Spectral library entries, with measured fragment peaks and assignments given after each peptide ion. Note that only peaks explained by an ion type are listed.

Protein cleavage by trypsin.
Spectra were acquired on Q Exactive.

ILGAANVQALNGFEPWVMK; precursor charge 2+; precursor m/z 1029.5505
147.113 6 y1
199.181 9 a2
227.175 6 b2
242.150 7 LGA internal
256.145 6 PW-CO internal
278.154 11 y2
284.139 18 PW internal
284.197 13 b3
313.187 13 QAL internal
377.222 12 y3
383.208 22 PWV internal
413.215 13 ANVQ internal
427.231 5 QALN internal
523.287 16 b6-NH3
639.384 9 b7
660.354 100 y5
771.386 11 y6-H2O
789.398 12 y6
993.487 26 y8
1107.530 34 y9
1220.613 26 y10
1291.652 37 y11
1402.691 29 y12-NH3
1419.712 28 y12
1518.777 13 y13
1632.832 9 y14
1703.854 6 y15
Conf.: 99%

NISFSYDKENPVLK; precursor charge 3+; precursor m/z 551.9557
120.081 54 immonium F
129.103 56 y1-H2O
130.087 26 y1-NH3
136.076 32 immonium Y
147.113 36 y1
200.140 100 a2
228.135 13 b2
260.197 29 y2
456.319 25 y4
699.402 16 y6
827.498 20 y7
942.525 23 y8
1105.590 24 y9
1192.622 68 y10
1426.726 31 y12
Conf.: 99%

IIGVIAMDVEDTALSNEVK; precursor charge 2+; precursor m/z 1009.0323
199.181 37 a2
227.176 35 b2
246.182 7 y2
270.181 32 IGV internal
284.197 59 b3
341.219 24 GVIA internal
355.270 47 a4
383.265 45 b4
431.197 7 IAMD internal
489.268 10 y4
576.299 47 y5
689.384 27 y6
760.418 17 y7
861.470 34 y8
976.496 23 y9
1105.540 32 y10
1204.606 31 y11
1319.638 54 y12
1450.671 63 y13
1504.678 18 y14-NH3
1521.708 100 y14
1634.792 58 y15
1790.878 23 y17
Conf.: 99%